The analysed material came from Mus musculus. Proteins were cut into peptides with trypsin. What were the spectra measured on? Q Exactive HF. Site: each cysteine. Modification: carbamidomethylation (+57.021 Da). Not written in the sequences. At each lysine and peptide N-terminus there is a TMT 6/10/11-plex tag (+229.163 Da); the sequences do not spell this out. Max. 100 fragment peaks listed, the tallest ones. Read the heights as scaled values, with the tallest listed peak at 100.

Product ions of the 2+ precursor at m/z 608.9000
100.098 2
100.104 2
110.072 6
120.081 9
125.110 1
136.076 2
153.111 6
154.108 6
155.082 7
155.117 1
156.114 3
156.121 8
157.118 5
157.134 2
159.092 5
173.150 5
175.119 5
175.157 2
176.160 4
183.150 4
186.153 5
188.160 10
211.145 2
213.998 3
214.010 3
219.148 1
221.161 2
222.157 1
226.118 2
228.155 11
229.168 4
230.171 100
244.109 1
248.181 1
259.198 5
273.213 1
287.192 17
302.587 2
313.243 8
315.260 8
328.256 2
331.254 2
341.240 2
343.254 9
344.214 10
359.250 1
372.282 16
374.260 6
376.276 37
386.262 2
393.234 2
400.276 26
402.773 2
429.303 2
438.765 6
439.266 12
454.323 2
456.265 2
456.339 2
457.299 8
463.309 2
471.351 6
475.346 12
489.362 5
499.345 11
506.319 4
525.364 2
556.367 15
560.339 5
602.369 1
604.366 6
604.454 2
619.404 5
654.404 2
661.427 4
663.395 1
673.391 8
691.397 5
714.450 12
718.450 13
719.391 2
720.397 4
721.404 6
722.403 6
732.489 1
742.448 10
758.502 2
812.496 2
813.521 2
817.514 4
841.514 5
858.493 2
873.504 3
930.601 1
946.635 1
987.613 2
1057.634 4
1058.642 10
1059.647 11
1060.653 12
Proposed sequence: GLVGWVK - almost certain
Modifications: only the fixed ones
Molecular formula: C53[13C]8H99N11[15N]2O12
Precursor error: +9.0 ppm
Matched intensity: 48%
Cleavages seen: 6 of 6
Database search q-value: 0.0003
Source protein: Acylphosphatase-2 (Acyp2, P56375)
Position in protein: 42-48
Protein's organism: Mus musculus
Precursor neutral mass: 1215.785 Da
Residues whose order the peaks leave open: none
Fragment ions: 159.09 [Imm-W]; 230.17 [whole tag]; 259.20 [a1]; 287.19 [b1]; 359.25 [y1-NH3]; 372.28 [a2]; 376.28 [y1]; 400.28 [b2]; 456.27 [internal LVGW]; 471.35 [a3]; 475.35 [y2]; 499.35 [b3]; 556.37 [b4]; 661.43 [y3]; 714.45 [a5]; 718.45 [y4]; 742.45 [b5]; 813.52 [a6]; 817.51 [y5]; 841.51 [b6]; 930.60 [y6]